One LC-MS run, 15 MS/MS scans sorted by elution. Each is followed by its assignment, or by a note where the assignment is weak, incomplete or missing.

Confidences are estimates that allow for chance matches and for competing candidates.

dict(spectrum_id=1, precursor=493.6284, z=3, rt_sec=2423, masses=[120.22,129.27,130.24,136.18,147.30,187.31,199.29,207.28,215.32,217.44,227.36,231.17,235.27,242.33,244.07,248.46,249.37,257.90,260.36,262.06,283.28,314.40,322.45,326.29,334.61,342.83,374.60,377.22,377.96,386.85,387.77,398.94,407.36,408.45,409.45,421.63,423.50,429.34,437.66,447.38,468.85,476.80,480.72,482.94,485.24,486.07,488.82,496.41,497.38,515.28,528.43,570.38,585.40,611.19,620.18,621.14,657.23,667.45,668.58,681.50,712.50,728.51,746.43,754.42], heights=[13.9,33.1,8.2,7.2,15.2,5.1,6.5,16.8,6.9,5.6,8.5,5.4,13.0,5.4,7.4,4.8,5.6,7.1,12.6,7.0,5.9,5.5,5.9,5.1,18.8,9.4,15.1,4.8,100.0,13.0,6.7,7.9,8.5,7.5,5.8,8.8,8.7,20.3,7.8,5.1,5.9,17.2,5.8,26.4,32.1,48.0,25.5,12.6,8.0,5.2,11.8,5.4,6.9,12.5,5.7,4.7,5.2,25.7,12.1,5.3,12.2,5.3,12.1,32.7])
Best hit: DKELVKLTQYLK via the M+1 peak
Probability correct: 85%
Calculated mass: 1476.8552 Da
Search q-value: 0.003
Order not shown by the fragments: D1-V5, K6-Q9
Marked peaks: 129.27 is y1-H2O, 136.18 is immonium Y, 147.30 is y1, 242.33 is y2-H2O, 260.36 is y2, 407.36 is b10+++, 423.50 is y3, 447.38 is y7++, 528.43 is b9++, 585.40 is b5

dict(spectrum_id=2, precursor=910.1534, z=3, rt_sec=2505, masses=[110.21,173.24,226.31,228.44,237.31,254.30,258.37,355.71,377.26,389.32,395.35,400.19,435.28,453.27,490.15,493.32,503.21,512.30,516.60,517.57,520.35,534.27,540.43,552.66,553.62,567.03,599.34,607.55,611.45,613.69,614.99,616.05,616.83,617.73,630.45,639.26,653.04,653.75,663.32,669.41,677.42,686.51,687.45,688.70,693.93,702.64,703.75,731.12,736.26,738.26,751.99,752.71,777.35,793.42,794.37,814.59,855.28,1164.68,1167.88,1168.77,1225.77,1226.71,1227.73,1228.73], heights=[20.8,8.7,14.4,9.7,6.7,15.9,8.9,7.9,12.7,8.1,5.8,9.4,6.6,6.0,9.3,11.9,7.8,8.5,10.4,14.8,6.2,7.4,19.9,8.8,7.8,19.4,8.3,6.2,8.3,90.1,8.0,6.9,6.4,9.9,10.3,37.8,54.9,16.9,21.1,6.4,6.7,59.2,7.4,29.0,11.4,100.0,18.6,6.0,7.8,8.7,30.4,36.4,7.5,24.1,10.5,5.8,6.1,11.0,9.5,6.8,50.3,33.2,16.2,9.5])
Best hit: ATVQGAQHVFQHVVPQEGKPVTNQK via the M+1 peak
Probability correct: 90%
Calculated mass: 2726.4252 Da
Order not shown by the fragments: A1-T2, V3-Q4, G5-H8, V9-F10, Q16-G18, P20-V21, N23-K25
Marked peaks: 110.21 is immonium H, 173.24 is b2, 254.30 is b3-H2O, 389.32 is y3, 400.19 is b4, 490.15 is y4, 520.35 is b10++, 534.27 is b15+++, 613.69 is y11++, 653.04 is b12++, 663.32 is y12++, 669.41 is y6-NH3, 686.51 is y6, 687.45 is y6 13C, 702.64 is b13++, 751.99 is b14++, 793.42 is b8, 794.37 is b8 13C, 814.59 is y7, 1164.68 is y21++, 1167.88 is b11, 1168.77 is b11 13C, 1225.77 is y11, 1226.71 is y11 13C

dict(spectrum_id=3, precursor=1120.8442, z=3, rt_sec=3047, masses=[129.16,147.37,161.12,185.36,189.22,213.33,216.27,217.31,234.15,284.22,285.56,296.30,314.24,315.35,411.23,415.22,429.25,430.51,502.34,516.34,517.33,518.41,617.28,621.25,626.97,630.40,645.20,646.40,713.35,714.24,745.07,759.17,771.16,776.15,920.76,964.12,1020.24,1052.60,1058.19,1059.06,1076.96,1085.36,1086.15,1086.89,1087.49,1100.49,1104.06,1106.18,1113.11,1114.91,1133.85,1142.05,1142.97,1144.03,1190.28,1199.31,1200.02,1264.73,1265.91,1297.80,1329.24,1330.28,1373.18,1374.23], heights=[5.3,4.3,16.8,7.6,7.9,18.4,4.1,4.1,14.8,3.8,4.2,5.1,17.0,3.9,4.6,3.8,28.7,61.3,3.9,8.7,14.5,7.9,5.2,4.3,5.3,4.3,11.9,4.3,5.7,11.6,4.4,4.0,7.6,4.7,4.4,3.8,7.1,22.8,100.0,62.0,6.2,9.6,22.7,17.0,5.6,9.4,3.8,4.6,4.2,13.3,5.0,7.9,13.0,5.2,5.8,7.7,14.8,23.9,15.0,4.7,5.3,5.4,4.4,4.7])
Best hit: TSPDTDSEMLIDQSPSDDKGHTEEN[+0.9840]LSPVSK
Probability correct: 45%
Not ruled out: TSPDTDSEMLIDQSPSDDKGHTEENLSPVSK via the M+1 peak 30%; TSPDTDSEMLIDQ[+0.9840]SPSDDKGHTEENLSPVSK 15%
Marked peaks, taking the likeliest candidate: 129.16 is y1-H2O, 147.37 is y1, 161.12 is a2, 189.22 is b2, 234.15 is y2, 430.51 is y4, 517.33 is y5, 617.28 is b6, 630.40 is y6, 714.24 is y13++, 1058.19 is y29+++, 1086.15 is y20++, 1114.91 is p-H2O+++, 1142.97 is y21++, 1199.31 is y22++, 1264.73 is y23++, 1329.24 is y24++

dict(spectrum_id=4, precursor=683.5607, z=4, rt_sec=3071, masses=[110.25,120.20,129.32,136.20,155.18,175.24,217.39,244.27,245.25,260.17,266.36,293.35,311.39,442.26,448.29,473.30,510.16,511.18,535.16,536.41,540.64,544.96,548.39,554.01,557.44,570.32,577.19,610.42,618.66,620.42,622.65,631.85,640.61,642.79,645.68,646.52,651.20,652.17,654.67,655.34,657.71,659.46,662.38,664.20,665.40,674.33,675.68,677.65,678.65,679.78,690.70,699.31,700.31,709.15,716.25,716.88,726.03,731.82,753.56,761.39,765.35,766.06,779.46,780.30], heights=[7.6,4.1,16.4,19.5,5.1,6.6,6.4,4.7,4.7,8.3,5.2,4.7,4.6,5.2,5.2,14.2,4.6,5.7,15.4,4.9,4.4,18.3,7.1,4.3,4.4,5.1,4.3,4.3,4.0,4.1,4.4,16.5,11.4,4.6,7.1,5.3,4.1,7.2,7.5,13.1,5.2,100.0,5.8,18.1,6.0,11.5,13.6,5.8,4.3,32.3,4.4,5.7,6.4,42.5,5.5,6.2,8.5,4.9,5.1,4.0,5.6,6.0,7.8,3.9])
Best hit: KMS[+79.9663]IQEYELIHQDKEDESC[+57.0215]LR
Probability correct: 65%
Not ruled out: KMSIQEY[+79.9663]ELIHQDKEDESC[+57.0215]LR 25%
The fragments leave the site open.
Marked peaks, taking the likeliest candidate: 136.20 is immonium Y, 175.24 is y1, 260.17 is b2, 442.26 is b4-H3PO4, 448.29 is y3, 473.30 is y11+++, 535.16 is y4, 570.32 is b5-H3PO4, 640.61 is y10++, 659.46 is p-H3PO4++++, 664.20 is y5, 699.31 is b6-H3PO4, 709.15 is y11++, 761.39 is y6-H2O

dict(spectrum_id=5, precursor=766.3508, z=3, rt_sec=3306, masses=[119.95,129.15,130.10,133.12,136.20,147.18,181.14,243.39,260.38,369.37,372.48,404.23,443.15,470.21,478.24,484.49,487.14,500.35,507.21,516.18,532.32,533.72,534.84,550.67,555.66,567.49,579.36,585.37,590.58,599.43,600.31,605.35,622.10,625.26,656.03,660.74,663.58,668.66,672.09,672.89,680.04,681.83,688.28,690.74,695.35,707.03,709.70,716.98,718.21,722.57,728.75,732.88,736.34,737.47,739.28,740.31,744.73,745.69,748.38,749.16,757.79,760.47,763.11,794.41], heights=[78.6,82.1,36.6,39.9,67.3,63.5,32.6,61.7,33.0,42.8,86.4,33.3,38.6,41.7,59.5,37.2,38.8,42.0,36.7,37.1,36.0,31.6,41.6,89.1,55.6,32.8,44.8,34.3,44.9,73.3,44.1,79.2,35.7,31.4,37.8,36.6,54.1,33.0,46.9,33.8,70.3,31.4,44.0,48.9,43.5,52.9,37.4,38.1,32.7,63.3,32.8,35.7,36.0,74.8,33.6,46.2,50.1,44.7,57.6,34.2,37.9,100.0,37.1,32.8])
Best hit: RFDLYEDC[+57.0215]KDTAC[+57.0215]QFSLK via the M+1 peak
Probability correct: 85%
Calculated mass: 2295.0300 Da
Order not shown by the fragments: R1-L4, E6-C8, K9-D10, C13-S16
Marked peaks: 119.95 is immonium F, 129.15 is a1 or y1-H2O, 136.20 is immonium Y, 147.18 is y1, 260.38 is y2, 532.32 is b4, 599.43 is y10++, 672.09 is b10++, 695.35 is b5, 722.57 is b11++, 757.79 is b12++

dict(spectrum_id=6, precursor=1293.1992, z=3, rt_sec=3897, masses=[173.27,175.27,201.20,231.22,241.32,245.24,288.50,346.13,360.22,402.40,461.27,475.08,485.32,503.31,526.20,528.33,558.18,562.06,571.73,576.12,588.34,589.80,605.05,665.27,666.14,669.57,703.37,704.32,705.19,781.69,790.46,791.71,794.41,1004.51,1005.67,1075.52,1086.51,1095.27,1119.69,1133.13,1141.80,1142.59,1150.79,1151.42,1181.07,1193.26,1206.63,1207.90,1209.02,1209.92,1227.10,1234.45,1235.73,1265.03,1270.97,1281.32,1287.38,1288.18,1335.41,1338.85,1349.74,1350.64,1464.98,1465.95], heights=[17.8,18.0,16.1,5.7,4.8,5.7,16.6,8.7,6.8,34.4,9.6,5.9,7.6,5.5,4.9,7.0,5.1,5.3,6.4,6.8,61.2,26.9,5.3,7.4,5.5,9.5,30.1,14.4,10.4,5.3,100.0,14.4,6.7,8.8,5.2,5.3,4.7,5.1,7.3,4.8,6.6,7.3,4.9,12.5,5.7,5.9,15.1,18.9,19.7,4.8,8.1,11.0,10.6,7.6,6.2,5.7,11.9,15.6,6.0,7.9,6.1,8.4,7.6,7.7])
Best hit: TVAQQHEEDGIEEEDDDDDEIDDDDTISDWNLR via the M+1 peak
Probability correct: 85%
Calculated mass: 3875.5525 Da
Order not shown by the fragments: T1-V2, A3-Q5, E8-I11, E13-E20, I21-D22, T26-I27
Marked peaks: 173.27 is a2, 175.27 is y1, 201.20 is b2, 288.50 is y2, 402.40 is y3, 528.33 is b5, 588.34 is y4, 605.05 is b11++, 665.27 is b6, 669.57 is b12++, 703.37 is y5, 704.32 is y5 13C, 790.46 is y6, 794.41 is b7, 1004.51 is y8, 1005.67 is y8 13C, 1119.69 is y9, 1150.79 is b20++, 1234.45 is y10, 1335.41 is y22++, 1349.74 is y11

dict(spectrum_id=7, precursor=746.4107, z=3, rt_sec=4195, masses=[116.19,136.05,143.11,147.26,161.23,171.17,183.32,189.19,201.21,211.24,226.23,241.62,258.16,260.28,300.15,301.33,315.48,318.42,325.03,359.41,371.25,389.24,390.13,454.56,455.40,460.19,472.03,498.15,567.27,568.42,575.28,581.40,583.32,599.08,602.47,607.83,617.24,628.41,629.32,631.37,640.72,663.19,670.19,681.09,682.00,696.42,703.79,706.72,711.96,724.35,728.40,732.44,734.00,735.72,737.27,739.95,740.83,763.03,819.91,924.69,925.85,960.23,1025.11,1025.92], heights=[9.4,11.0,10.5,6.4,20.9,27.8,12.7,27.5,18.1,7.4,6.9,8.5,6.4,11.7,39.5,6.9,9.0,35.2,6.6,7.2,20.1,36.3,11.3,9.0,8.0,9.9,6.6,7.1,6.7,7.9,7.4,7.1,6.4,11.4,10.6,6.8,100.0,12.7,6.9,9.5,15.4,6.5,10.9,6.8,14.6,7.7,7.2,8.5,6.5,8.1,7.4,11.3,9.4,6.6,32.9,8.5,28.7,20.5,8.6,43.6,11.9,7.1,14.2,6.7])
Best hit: STEAPLIIRPDSGNPLDTVLK via the M+1 peak
Probability correct: 60%
Not ruled out: STEAPLIIRPDSGN[+0.9840]PLDTVLK 20%
Either deamidation, or the instrument picked a heavier isotope.
Marked peaks, taking the likeliest candidate: 147.26 is y1, 161.23 is a2, 171.17 is b2-H2O, 189.19 is b2, 260.28 is y2, 300.15 is b3-H2O, 359.41 is y3, 371.25 is b4-H2O, 389.24 is b4, 390.13 is b4 13C, 575.28 is y5, 581.40 is b6-H2O, 628.41 is y12++, 640.72 is y18+++ or b12++, 706.72 is y13++, 763.03 is y14++, 819.91 is y15++, 924.69 is y17++, 960.23 is y18++

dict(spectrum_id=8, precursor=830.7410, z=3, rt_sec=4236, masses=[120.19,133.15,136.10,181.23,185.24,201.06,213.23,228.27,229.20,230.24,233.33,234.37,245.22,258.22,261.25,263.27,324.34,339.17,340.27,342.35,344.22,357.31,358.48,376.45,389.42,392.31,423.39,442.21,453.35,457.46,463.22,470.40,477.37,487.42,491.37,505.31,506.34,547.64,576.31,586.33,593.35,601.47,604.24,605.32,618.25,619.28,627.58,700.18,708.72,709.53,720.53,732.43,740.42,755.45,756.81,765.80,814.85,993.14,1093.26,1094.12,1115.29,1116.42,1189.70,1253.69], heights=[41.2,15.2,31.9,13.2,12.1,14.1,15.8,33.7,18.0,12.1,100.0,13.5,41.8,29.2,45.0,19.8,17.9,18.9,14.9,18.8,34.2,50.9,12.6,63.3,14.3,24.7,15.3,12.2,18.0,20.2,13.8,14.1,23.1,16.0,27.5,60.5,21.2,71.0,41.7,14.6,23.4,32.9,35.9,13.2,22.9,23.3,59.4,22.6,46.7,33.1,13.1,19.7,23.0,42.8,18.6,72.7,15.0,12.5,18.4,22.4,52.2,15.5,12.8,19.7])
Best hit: LFDEVQEVIYC[+57.0215]PAAVHNDLEK via the M+1 peak
Probability correct: 90%
Calculated mass: 2488.1944 Da
Order not shown by the fragments: L1-F2, D3-E4, P12-V15, H16-D18, L19-K21
Marked peaks: 120.19 is immonium F, 136.10 is immonium Y, 233.33 is a2, 258.22 is y2-H2O, 261.25 is b2, 389.42 is y3, 505.31 is b4, 506.34 is b4 13C, 547.64 is y10++, 586.33 is b5-H2O, 604.24 is b5, 605.32 is b5 13C, 627.58 is y11++, 708.72 is y12++, 732.43 is b6, 755.45 is y6, 765.80 is y13++, 814.85 is y14++, 993.14 is y17++, 1115.29 is y19++, 1253.69 is y11

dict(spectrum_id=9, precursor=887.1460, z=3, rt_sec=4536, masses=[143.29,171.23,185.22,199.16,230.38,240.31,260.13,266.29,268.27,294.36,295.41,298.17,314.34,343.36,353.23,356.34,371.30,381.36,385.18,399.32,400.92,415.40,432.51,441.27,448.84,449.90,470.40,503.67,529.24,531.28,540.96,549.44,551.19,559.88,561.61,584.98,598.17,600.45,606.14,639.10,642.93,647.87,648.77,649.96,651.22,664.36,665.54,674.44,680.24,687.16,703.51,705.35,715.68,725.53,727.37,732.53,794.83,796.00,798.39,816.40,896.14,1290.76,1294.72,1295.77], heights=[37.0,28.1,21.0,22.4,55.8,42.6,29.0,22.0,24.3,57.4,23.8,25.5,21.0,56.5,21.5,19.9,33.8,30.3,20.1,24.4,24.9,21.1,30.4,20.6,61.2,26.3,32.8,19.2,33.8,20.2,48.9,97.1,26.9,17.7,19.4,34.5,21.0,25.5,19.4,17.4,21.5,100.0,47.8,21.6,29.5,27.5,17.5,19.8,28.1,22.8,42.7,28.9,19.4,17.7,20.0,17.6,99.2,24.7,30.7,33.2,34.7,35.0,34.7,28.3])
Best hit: TQLWASEPGTPPVPTSLPSQNPILK via the M+1 peak
Probability correct: 90%
Calculated mass: 2657.4065 Da
Order not shown by the fragments: T1-L3, P8-T10, P11-V13, P14-L17, P18-N21, P22-I23, L24-K25
Marked peaks: 260.13 is y2, 343.36 is b3, 356.34 is y3-NH3, 448.84 is y8++, 470.40 is y4, 529.24 is b4, 600.45 is b5, 639.10 is y12-H2O++, 647.87 is y12++, 687.16 is b6, 794.83 is y15++, 798.39 is b7-H2O, 816.40 is b7, 1294.72 is y12, 1295.77 is y12 13C

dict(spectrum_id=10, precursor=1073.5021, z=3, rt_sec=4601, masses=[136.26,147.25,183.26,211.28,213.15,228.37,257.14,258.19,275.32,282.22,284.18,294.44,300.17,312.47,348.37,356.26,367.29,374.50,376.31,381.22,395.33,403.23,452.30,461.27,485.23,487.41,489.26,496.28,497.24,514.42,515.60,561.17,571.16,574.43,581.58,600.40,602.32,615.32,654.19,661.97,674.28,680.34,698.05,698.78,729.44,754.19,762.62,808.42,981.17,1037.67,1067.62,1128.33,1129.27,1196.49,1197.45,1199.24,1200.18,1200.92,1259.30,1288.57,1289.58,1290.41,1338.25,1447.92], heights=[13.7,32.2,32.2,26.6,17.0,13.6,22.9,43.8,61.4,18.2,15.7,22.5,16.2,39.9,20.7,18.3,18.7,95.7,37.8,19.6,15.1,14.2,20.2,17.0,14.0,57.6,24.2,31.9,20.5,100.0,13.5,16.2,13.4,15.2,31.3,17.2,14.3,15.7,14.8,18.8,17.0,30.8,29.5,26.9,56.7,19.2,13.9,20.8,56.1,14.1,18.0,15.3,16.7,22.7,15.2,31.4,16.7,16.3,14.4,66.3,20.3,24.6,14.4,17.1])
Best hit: YMNC[+57.0215]GQTC[+57.0215]IAPDYILC[+57.0215]EASLQNQIVQK via the M+1 peak
Probability correct: 85%
Calculated mass: 3216.4712 Da
Order not shown by the fragments: Y1-Q6, T7-I9, A10-C16, E17-Q21
Marked peaks: 136.26 is immonium Y, 147.25 is y1, 258.19 is y2-NH3, 275.32 is y2, 374.50 is y3, 381.22 is a3, 487.41 is y4, 615.32 is y5, 729.44 is y6, 754.19 is b6, 981.17 is b16++, 1067.62 is p-H2O+++, 1128.33 is b9

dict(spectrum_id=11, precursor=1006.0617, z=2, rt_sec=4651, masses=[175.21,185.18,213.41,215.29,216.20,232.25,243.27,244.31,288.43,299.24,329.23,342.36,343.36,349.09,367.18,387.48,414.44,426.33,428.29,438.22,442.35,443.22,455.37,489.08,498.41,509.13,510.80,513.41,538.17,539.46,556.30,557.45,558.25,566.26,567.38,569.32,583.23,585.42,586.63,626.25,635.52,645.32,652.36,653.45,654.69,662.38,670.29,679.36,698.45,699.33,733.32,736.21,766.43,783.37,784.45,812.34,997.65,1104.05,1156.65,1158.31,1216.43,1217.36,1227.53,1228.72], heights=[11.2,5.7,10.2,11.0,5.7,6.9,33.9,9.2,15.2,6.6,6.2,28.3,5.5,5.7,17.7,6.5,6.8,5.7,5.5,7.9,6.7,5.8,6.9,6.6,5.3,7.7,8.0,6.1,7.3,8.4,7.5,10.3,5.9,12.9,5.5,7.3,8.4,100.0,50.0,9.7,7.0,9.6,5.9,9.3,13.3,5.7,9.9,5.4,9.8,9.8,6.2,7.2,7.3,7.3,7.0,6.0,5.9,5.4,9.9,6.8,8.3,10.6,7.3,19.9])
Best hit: LEVLTNLAN[+0.9840]ETNIPTVLR
Probability correct: 40%
Not ruled out: LEVLTNLANETNIPTVLR via the M+1 peak 25%; LEVLTNLANETN[+0.9840]IPTVLR 10%; LEVLTN[+0.9840]LANETNIPTVLR 10%
Marked peaks, taking the likeliest candidate: 175.21 is y1, 215.29 is a2, 243.27 is b2, 288.43 is y2, 342.36 is b3, 387.48 is y3, 455.37 is b4, 556.30 is b5, 585.42 is y5, 652.36 is b6-H2O, 653.45 is b6-NH3, 670.29 is b6, 698.45 is y6, 766.43 is b7-NH3, 783.37 is b7, 1228.72 is y11

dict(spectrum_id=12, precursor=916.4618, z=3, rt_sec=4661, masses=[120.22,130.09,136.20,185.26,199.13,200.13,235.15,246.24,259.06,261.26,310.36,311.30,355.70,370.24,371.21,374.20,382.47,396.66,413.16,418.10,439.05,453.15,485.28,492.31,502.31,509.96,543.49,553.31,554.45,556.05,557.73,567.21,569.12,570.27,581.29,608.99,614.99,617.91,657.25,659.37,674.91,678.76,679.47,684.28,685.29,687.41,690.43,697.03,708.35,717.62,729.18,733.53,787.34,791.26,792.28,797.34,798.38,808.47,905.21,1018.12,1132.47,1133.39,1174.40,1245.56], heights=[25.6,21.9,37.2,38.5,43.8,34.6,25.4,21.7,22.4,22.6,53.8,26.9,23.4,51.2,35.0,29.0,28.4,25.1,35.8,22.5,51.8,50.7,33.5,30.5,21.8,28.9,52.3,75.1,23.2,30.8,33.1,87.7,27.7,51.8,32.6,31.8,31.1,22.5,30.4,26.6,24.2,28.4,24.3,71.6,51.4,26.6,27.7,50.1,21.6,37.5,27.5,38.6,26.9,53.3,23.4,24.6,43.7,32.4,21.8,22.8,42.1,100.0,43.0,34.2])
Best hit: FN[+0.9840]RYPLIIDPSGQATEFIMNEYK
Probability correct: 45%
Not ruled out: FNRYPLIIDPSGQATEFIMNEYK via the M+1 peak 30%
Marked peaks, taking the likeliest candidate: 130.09 is y1-NH3, 136.20 is immonium Y, 235.15 is a2, 310.36 is y2, 396.66 is b6++, 439.05 is y3, 453.15 is b7++, 509.96 is b8++, 553.31 is y4, 554.45 is y4 13C, 567.21 is b9++, 659.37 is b11++, 684.28 is y5, 687.41 is y11++, 787.34 is b14++, 797.34 is y6, 1133.39 is b9, 1174.40 is y9, 1245.56 is y10

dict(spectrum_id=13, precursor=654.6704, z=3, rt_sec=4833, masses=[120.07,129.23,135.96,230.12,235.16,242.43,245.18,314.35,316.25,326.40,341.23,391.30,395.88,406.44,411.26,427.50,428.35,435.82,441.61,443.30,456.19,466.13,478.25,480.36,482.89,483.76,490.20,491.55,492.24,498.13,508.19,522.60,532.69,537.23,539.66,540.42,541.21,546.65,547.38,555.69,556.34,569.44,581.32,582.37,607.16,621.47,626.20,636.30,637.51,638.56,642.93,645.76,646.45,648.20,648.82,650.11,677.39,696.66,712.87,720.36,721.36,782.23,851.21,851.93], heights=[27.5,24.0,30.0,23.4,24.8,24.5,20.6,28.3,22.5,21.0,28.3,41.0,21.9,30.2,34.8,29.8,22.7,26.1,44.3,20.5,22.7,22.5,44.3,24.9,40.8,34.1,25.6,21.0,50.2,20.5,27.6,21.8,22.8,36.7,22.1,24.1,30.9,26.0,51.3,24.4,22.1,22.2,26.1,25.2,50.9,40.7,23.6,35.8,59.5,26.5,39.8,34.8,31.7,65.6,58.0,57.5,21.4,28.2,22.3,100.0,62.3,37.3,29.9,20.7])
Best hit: no confident match

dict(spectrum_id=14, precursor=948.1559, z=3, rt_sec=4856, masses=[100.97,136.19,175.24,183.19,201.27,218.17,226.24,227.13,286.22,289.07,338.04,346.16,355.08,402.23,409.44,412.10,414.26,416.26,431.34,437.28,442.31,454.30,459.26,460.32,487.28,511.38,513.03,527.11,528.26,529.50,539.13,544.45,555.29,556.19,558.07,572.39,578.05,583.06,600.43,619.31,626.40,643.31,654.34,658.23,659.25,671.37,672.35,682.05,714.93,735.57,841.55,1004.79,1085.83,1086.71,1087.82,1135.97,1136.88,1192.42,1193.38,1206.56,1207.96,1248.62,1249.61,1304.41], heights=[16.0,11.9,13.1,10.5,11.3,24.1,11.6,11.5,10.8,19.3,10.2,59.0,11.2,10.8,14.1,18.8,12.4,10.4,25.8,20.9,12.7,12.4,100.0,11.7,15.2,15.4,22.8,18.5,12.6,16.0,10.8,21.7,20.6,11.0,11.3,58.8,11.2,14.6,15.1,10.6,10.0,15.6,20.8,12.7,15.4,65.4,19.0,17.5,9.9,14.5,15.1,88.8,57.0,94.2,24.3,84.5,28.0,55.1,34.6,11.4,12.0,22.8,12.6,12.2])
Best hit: GC[+57.0215]QLLVYPGAFNLTTGPAHWELLQR via the M+1 peak
Probability correct: 55%
Not ruled out: GC[+57.0215]QLLVYPGAFN[+0.9840]LTTGPAHWELLQR 25%
Either deamidation, or the instrument picked a heavier isotope.
Marked peaks, taking the likeliest candidate: 136.19 is immonium Y, 175.24 is y1, 218.17 is b2, 286.22 is y2-NH3, 346.16 is b3, 416.26 is y3, 459.26 is b4, 460.32 is b4 13C, 511.38 is y4-H2O, 529.50 is y4, 555.29 is b5-NH3, 572.39 is b5, 654.34 is b6-NH3 or y11++, 671.37 is b6, 672.35 is b6 13C, 1004.79 is y18++, 1085.83 is y19++, 1135.97 is y20++, 1192.42 is y21++, 1206.56 is b11 or y10, 1248.62 is y22++

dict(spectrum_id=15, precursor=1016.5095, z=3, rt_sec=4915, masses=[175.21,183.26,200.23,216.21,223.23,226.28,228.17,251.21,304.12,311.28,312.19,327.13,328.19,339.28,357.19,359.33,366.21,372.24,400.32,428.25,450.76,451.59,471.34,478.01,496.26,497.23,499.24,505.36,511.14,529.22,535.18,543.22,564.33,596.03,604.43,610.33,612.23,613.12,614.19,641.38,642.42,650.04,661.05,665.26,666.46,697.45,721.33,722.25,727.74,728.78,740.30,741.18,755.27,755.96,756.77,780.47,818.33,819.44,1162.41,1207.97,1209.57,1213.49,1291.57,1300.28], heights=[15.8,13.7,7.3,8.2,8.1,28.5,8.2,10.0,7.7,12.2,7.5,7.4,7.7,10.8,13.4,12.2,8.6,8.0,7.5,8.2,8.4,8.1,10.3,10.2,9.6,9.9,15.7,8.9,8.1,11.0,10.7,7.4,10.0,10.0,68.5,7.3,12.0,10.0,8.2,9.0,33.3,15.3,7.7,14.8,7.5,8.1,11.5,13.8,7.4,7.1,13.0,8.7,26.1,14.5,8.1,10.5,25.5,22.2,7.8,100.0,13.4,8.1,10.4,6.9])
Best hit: HLDYLIQATNETNVNIPQMADTLFER via the M+1 peak
Probability correct: 80%
Marked peaks: 175.21 is y1, 223.23 is a2, 226.28 is y3++, 251.21 is b2, 304.12 is y2, 366.21 is b3, 478.01 is b8++, 529.22 is b4, 564.33 is y4, 604.43 is y10++, 642.42 is b5, 650.04 is b11++, 661.05 is y11++, 665.26 is y5, 666.46 is y5 13C, 780.47 is y6, 1207.97 is y10

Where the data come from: The biological material was derived from Mus musculus. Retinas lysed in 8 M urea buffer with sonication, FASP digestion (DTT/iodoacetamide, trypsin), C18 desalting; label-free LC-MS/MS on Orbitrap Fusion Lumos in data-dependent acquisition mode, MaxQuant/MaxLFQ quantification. The protein sample was treated with trypsin for digestion. Fragmentation: HCD; instrument: Orbitrap Fusion Lumos. Fragment masses are of low resolution, good to about 0.5 m/z.